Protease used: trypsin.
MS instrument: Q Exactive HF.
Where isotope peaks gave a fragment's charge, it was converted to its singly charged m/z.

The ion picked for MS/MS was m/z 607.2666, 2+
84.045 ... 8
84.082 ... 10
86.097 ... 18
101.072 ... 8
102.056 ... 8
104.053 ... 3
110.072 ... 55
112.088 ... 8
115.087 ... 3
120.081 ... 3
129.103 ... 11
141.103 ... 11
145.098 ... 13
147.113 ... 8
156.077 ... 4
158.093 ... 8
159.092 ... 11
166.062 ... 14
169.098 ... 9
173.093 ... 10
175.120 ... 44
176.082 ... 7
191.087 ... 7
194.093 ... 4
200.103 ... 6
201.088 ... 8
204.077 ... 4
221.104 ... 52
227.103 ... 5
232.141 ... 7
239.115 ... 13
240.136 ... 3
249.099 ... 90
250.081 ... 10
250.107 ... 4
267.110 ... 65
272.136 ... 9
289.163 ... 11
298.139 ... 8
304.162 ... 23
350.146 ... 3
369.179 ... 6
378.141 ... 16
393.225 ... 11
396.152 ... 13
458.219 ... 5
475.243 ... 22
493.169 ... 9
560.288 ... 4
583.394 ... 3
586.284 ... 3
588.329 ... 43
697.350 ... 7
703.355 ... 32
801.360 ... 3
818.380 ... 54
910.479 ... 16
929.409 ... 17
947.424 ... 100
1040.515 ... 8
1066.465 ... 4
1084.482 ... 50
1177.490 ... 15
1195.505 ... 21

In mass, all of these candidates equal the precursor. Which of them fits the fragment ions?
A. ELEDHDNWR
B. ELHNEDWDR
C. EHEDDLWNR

C
b and y ion matches: 3 for A, 2 for B and 10 for C.

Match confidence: 99%
Ion assignments: 175.120 = y1, 289.163 = y2, 475.243 = y3, 588.329 = y4, 703.355 = y5, 818.380 = y6, 947.424 = y7, 1084.482 = y8, 267.110 = b2, 396.152 = b3, 158.093 = y1-NH3, 272.136 = y2-NH3, 458.219 = y3-NH3, 801.360 = y6-NH3, 929.409 = y7-H2O, 1066.465 = y8-H2O, 249.099 = b2-H2O, 378.141 = b3-H2O, 493.169 = b4-H2O, 102.056 = a1, 239.115 = a2, 84.045 = imm E-H2O, 86.097 = imm L/I, 110.072 = imm H, 112.088 = imm R-NH3, 159.092 = imm W